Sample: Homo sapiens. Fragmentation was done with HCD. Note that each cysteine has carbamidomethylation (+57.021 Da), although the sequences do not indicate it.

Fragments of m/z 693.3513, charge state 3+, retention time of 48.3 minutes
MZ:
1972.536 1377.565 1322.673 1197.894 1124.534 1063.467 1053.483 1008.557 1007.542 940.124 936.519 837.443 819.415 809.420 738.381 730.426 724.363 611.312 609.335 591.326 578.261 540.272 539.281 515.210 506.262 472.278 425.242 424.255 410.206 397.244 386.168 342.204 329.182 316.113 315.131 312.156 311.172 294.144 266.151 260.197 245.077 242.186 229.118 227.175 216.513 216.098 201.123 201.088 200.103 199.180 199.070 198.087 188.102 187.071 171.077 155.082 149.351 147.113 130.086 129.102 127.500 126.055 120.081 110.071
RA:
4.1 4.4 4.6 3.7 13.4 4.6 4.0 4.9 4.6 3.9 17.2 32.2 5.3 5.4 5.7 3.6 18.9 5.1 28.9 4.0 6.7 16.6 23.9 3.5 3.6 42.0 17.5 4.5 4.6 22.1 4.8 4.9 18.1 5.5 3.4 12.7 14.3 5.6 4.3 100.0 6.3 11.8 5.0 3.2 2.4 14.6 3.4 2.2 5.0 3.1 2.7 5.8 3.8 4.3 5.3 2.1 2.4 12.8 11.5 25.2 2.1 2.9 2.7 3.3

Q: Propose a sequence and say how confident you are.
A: QSLLDAQADEAVLDHPDLK - 0.99

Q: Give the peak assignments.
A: 147.11 y1, 260.20 y2, 472.28 y4, 609.34 y5, 724.36 y6, 837.44 y7, 936.52 y8, 216.10 b2, 329.18 b3, 129.10 y1-18, 130.09 y1-17, 242.19 y2-18, 591.33 y5-18, 198.09 b2-18, 199.07 b2-17, 311.17 b3-18, 312.16 b3-17, 424.26 b4-18, 425.24 b4-17, 539.28 b5-18, 540.27 b5-17, 738.38 b7-18, 809.42 b8-18, 1053.48 b10-18, 188.10 a2, 187.07 DA internal, 199.18 LL-28 internal, 200.10 AQ internal, 201.09 EA internal, 201.12 SL internal, 227.18 LL internal, 229.12 LD internal, 245.08 DE internal, 315.13 DAQ internal, 316.11 ADE internal, 342.20 LLD internal, 386.17 DAQA internal, 110.07 immonium H

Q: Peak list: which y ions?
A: y1, y2, y4, y5, y6, y7 and y8.